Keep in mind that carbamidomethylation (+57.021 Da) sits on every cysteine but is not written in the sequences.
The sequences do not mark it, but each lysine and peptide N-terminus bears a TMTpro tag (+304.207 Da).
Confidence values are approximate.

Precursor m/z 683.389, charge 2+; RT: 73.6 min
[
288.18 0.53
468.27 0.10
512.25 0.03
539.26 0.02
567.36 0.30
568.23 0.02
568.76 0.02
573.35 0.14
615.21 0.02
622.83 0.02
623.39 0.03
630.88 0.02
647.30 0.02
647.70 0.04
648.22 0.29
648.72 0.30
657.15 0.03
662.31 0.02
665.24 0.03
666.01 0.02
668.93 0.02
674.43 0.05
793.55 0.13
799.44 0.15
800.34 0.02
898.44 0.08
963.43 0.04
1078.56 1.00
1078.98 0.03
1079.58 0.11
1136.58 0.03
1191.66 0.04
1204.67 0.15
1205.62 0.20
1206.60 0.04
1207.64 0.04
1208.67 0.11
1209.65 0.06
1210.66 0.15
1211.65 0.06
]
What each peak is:
1078.56	b7
288.18	y2
567.36	b2
799.44	y7
573.35	y5
793.55	b4
468.27	b1
898.44	y8
674.43	parent-H2O(2+)
1191.66	b8
963.43	b6
568.23	b2 isotope
800.34	y7 isotope
539.26	a2
Possible identities:
#1 YVPEGLDLR - 99%
Share of listed intensity explained: 58%
Backbone bonds with an ion: 6 of 8
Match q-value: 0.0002
Protein match: Phytase-like domain-containing protein (KY5_0552, A0A291Q1F8)
Protein positions: 221-229
Protein's organism: Streptomyces formicae
Observed mass: 1364.763 Da
Order not shown by the fragments: P3-E4, G5-L6

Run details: Origin (species): Streptomyces formicae. Recorded for this sample: material: whole-cell biomass; medium: SFM agar; time: 5 days growth. The proteins had been digested by trypsin. The mass spectrometer used was Orbitrap Eclipse, with CID as the fragmentation method. Fragment tolerance: 0.5 m/z.